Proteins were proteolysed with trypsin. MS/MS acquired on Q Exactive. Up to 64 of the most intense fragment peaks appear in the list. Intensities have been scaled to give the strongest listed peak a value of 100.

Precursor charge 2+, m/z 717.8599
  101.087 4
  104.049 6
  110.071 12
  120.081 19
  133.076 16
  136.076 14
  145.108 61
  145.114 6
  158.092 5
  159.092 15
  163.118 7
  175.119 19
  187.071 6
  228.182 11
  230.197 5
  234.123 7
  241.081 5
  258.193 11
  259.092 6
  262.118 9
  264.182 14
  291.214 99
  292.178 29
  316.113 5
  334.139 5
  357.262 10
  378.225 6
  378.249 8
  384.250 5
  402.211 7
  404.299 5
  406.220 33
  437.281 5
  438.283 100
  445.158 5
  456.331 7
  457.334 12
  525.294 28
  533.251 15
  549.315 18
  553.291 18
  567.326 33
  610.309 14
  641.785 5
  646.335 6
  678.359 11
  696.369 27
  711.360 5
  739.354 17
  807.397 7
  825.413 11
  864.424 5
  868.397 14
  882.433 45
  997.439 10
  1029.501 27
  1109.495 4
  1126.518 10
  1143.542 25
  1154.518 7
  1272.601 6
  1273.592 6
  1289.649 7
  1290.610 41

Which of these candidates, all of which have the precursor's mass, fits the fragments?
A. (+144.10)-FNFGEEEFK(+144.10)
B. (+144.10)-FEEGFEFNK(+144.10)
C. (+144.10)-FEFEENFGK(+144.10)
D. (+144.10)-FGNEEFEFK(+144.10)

Candidate A. Number of matched b and y ions: 15 for A, 3 for B, 3 for C and 7 for D.

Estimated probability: 0.99
Annotation:
y2+: 438.283
y1+: 291.214
tag ion: 145.108
y6+: 882.433
y3+: 567.326
b2+: 406.220
b1+: 292.178
a3+: 525.294
y7+: 1029.501
y4+: 696.369
y8+: 1143.542
F immonium: 120.081
b3+: 553.291
y3-H2O+: 549.315
b5+: 739.354
b6+: 868.397
a1+: 264.182
b4+: 610.309
y4-H2O+: 678.359
y5+: 825.413
b7+: 997.439
internal-NF: 262.118
internal-NF-CO: 234.123
y5-H2O+: 807.397
internal-GE: 187.071
a2+: 378.225
internal-EE: 259.092
internal-FGE: 334.139
internal-GEE: 316.113
internal-EE-H2O: 241.081
y6-H2O+: 864.424
internal-GEEE: 445.158
a5+: 711.360